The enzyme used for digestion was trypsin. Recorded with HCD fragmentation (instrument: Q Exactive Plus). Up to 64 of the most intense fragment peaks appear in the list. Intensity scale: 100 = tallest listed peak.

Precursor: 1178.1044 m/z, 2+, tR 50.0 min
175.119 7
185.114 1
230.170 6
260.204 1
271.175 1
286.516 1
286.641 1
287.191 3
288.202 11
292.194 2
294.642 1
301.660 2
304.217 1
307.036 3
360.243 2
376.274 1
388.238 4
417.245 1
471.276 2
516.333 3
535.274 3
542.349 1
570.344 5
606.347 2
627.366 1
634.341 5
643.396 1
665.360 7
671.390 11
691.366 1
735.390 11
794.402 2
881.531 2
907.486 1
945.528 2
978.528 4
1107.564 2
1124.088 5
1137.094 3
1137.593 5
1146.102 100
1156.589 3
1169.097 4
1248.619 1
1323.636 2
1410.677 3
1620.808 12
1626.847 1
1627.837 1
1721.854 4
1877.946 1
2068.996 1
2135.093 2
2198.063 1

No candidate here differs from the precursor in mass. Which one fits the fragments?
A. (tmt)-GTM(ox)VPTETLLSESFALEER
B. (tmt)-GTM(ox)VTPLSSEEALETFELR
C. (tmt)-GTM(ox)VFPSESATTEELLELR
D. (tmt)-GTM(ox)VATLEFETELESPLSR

Result: B, (tmt)-GTM(ox)VTPLSSEEALETFELR. The matched b and y ions number 7 for A, 19 for B, 9 for C and 7 for D.

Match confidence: firm, 99%
Interpreted peaks: 175.119 (y1), 288.202 (y2), 417.245 (y3), 665.360 (y5), 794.402 (y6), 907.486 (y7), 978.528 (y8), 1107.564 (y9), 1323.636 (y11), 1410.677 (y12), 1620.808 (y14), 1721.854 (y15), 2068.996 (y18), 287.191 (b1), 388.238 (b2), 535.274 (b3), 634.341 (b4), 735.390 (b5), 945.528 (b7), 271.175 (y2-NH3), 471.276 (b3-CH4SO), 570.344 (b4-CH4SO), 671.390 (b5-CH4SO), 881.531 (b7-CH4SO), 1626.847 (b14-CH4SO), 360.243 (a2), 606.347 (a4), 1146.102 (prec-CH4SO(2+)), 1169.097 (prec-H2O(2+)), 230.170 (intact tag), 1627.837 (b14-CH4SO 13C)